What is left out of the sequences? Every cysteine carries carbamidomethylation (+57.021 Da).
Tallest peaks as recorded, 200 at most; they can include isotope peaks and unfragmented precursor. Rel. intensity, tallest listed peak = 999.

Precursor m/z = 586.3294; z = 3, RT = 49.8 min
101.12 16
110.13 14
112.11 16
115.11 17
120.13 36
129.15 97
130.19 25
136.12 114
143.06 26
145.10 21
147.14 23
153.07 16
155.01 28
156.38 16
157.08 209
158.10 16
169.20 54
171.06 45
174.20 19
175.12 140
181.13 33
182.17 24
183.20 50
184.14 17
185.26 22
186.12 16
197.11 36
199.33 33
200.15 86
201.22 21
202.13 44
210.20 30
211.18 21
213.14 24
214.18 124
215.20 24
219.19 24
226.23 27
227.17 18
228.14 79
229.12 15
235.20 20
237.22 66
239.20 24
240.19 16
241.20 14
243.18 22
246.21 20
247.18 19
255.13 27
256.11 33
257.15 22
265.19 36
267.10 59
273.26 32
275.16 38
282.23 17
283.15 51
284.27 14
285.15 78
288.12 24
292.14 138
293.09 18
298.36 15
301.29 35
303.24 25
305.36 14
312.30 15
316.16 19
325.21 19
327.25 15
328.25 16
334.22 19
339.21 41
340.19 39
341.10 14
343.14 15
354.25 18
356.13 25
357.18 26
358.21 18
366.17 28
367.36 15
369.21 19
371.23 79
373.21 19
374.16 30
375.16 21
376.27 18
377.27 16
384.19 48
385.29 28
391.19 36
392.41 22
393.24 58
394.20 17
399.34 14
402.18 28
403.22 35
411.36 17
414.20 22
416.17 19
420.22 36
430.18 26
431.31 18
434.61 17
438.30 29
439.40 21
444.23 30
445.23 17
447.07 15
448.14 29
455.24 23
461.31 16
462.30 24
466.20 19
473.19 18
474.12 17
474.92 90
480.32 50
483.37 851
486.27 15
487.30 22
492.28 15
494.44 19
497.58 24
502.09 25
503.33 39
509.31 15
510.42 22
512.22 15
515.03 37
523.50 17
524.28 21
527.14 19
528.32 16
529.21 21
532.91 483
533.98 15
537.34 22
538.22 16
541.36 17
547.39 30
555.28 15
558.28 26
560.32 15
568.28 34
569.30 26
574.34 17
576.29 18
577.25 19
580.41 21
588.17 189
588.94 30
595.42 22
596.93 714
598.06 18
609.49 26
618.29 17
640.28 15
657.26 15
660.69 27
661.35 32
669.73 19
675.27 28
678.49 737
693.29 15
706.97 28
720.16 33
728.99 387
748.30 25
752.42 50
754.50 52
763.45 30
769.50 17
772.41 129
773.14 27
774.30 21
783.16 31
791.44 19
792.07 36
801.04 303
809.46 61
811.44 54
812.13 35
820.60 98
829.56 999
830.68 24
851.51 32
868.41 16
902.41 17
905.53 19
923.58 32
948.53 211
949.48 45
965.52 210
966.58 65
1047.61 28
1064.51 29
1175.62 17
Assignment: VGGSTYQVPVE(+14.02)VRPVR
Chance of being right: 0.85
Formula: C78H129N23O23; Intensity explained: 55%; Neutral mass: 1755.966 Da; Order not fixed by the main ion series: P9-R13, P14-V15
Ion assignments: 129.15 a2, 136.12 imm(Y), 157.08 b2, 175.12 y1, 214.18 b3, 371.23 y3, 384.19 b5-H2O, 402.18 b5, 483.37 y8^2+, 532.91 y9^2+, 596.93 y10^2+, 675.27 b7-H2O, 678.49 y11^2+, 728.99 y12^2+, 772.41 y13^2+, 801.04 y14^2+, 820.60 y15-H2O^2+, 829.56 y15^2+, 948.53 y8-NH3, 949.48 y8-NH3 isotope, 965.52 y8, 966.58 y8 isotope

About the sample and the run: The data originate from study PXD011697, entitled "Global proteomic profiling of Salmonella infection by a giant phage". The sample under study is from Salmonella phage SPN3US. Experimental condition: material: cells; medium: M9CA medium with glucose. Proteolysis was carried out with trypsin. Which instrument? Orbitrap Fusion Lumos. Low-resolution MS/MS; allow 0.5 m/z on fragment masses.